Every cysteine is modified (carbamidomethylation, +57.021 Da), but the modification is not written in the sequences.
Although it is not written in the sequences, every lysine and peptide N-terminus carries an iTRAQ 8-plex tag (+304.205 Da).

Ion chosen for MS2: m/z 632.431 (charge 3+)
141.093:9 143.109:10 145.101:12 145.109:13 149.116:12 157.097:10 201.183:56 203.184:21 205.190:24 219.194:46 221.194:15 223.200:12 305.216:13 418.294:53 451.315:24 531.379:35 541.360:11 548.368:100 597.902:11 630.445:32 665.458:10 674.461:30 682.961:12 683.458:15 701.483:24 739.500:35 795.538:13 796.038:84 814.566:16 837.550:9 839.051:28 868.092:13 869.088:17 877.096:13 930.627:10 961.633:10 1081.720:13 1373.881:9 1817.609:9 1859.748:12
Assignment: ILVAITKPK
Assignment confidence: 99%
Modified residues: only the fixed ones | Formula: C68[13C]21H159N20[15N]3O20 | Calculated mass: 1894.2747 Da | Intensity explained: 48% | Measured neutral mass: 1894.271 Da | Order not shown by the fragments: T6-K7
Explained peaks: 305.216 is intact tag | 418.294 is b1 | 451.315 is y1 | 531.379 is b2 | 541.360 is y4 2+ | 548.368 is y2 | 597.902 is y5 2+ | 630.445 is b3 | 665.458 is b7-H2O 2+ | 674.461 is b7 2+ | 682.961 is y7 2+ | 683.458 is y7 2+ iso1 | 701.483 is b4 | 739.500 is y8 2+ | 814.566 is b5 | 1081.720 is y4

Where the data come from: This one is from Phaeodactylum tricornutum. Conditions of this sample: material: cells; fraction: fraction 3. Measured on LTQ Orbitrap Velos.